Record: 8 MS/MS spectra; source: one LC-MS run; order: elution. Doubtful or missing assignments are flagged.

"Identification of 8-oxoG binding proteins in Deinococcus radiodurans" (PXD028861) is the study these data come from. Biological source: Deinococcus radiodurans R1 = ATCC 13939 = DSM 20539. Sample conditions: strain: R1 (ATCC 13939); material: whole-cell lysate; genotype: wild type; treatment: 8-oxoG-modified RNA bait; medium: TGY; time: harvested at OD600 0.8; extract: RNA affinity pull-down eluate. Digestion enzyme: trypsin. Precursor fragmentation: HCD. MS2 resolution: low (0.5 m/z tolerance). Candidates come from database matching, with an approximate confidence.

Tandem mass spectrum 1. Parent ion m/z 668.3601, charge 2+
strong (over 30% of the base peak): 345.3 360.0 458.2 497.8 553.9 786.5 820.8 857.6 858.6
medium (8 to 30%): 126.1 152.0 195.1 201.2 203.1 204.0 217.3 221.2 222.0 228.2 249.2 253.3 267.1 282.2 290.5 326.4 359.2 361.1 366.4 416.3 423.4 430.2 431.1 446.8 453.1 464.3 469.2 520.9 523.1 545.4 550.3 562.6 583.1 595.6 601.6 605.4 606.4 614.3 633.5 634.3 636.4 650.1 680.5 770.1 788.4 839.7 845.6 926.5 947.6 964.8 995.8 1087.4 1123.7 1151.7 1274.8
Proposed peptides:
1. LVEHAGQQQGIR [75%]
Ion assignments:
  345.3 y3
  601.6 y5
  786.5 y7
  857.6 y8
  497.8 y9 2+
  1123.7 y10
  562.6 y10 2+
  550.3 b5
  195.1 b2-H2O
  845.6 b8-H2O
  858.6 y8 M+1

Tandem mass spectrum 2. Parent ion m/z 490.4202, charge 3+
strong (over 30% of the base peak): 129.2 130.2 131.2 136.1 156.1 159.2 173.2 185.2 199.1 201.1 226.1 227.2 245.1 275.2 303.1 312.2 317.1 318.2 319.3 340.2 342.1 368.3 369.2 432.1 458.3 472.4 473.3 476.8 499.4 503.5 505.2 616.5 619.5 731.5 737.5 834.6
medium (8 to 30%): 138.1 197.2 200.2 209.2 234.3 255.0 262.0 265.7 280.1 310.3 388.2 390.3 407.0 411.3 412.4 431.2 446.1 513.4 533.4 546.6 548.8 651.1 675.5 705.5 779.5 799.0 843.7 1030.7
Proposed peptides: none found

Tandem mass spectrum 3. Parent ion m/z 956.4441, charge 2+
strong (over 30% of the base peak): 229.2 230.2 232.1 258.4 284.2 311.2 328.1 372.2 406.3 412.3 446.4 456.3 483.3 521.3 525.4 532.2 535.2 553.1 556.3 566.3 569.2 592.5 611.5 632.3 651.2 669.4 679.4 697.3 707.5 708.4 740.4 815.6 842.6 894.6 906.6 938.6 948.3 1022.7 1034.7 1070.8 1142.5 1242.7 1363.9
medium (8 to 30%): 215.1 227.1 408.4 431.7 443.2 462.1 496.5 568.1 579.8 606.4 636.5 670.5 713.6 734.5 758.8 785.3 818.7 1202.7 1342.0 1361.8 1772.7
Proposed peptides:
1. (-17.03)-QDTDKVTATYVDADGTTK [99%]
Elemental formula: C80H126N20O34
Monoisotopic mass: 1910.8745 Da
Bonds covered: 10 of 17
From protein: Flavin monoamine oxidase-related protein (DR_A0274, Q9RYN6)
Taxon: Deinococcus radiodurans
Ion assignments:
  406.3 y4
  521.3 y5
  592.5 y6
  707.5 y7
  1070.8 y10
  1242.7 y12
  1342.0 y13
  227.1 b2
  328.1 b3
  443.2 b4
  842.6 b8
  311.2 b3-NH3

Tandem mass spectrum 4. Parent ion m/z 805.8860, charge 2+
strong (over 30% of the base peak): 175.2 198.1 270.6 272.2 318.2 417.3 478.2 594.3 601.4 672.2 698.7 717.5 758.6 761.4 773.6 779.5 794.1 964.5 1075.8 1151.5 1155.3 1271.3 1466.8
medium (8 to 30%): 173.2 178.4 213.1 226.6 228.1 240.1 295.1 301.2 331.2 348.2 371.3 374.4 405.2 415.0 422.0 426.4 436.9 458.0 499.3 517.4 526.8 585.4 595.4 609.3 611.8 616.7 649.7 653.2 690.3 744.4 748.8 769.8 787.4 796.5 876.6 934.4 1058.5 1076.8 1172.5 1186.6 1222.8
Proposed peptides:
1. ATTDFNTVQIDTER [85%]
Elemental formula: C67H107N19O27
Monoisotopic mass: 1609.7584 Da
Bonds covered: 6 of 13
From protein: MurNAc-LAA domain-containing protein (DR_1469, Q9RUC0)
Taxon: Deinococcus radiodurans
Ion assignments:
  175.2 y1
  405.2 y3
  761.4 y6
  1075.8 y9
  1222.8 y10
  611.8 y10 2+
  173.2 b2
  744.4 y6-NH3
  422.0 y7-H2O 2+
  1058.5 y9-NH3
  371.3 b4-H2O
  1076.8 y9 M+1

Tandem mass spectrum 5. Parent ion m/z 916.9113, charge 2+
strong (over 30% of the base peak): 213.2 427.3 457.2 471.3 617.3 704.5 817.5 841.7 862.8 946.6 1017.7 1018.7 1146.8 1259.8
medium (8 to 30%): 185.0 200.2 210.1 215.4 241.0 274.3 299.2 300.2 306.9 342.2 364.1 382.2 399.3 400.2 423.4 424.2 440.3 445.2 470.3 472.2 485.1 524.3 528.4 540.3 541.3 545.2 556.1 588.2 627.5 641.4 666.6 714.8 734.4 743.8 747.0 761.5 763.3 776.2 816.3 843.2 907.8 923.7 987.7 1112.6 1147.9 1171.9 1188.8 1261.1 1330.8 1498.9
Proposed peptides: not identified

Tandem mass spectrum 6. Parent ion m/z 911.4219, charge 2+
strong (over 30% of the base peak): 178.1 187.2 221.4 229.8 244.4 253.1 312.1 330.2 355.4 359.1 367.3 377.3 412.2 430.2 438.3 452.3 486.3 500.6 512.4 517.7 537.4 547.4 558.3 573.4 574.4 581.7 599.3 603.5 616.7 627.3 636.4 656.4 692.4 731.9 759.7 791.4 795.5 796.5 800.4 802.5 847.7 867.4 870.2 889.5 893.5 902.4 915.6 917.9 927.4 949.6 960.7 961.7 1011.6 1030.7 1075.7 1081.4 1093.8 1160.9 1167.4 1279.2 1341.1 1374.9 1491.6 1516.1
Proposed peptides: no confident match

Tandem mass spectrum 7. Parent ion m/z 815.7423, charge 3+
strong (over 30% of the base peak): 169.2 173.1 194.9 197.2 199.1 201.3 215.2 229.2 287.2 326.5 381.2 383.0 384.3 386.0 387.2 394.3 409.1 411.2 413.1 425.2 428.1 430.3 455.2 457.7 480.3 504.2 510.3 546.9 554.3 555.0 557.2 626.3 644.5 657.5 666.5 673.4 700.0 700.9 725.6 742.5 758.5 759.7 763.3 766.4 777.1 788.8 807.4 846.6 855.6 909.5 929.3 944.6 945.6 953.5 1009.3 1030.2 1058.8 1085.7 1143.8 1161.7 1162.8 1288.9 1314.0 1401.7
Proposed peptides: not identified

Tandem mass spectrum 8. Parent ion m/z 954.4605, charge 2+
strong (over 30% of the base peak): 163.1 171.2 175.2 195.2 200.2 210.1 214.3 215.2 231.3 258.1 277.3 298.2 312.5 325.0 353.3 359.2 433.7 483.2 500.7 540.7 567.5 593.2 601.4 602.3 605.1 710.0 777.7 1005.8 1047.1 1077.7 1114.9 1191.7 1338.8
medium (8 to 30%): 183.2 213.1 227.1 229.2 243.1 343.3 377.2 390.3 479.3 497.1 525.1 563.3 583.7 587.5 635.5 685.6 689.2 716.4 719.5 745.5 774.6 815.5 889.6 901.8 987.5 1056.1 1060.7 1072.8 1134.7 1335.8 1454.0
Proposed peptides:
1. QVLDNFNFDVDPELSR [90%]
Elemental formula: C84H126N22O29
Monoisotopic mass: 1906.9061 Da
Bonds covered: 7 of 15
From protein: DUF697 domain-containing protein (DR_2057, Q9RSR7)
Taxon: Deinococcus radiodurans
Ion assignments:
  175.2 y1
  601.4 y5
  716.4 y6
  815.5 y7
  1077.7 y9
  1191.7 y10
  1338.8 y11
  1060.7 y9-NH3
  587.5 y10-H2O 2+
  210.1 b2-H2O
  200.2 a2
  602.3 y5 M+1